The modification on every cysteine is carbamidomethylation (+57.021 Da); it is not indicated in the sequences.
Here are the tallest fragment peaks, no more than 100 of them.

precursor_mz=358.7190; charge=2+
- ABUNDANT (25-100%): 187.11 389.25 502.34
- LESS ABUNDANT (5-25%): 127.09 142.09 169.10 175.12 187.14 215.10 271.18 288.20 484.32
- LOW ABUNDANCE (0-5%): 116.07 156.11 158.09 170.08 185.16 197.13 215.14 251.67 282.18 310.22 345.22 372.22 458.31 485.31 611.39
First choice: DVITLR
Confidence: 0.45
Other possibilities: DVLTLR - 0.45
Precursor neutral mass: 715.423 Da
Assignments (top candidate): 175.12 y1; 288.20 y2; 389.25 y3; 502.34 y4; 251.67 y4(2+); 215.10 b2; 158.09 y1-NH3; 271.18 y2-NH3; 372.22 y3-NH3; 484.32 y4-H2O; 485.31 y4-NH3; 187.11 a2; 187.14 int(IT-CO); 197.13 int(IT-H2O); 215.14 int(IT)

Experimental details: The specimen is from Homo sapiens. The proteins underwent trypsin digestion. Fragmentation: HCD.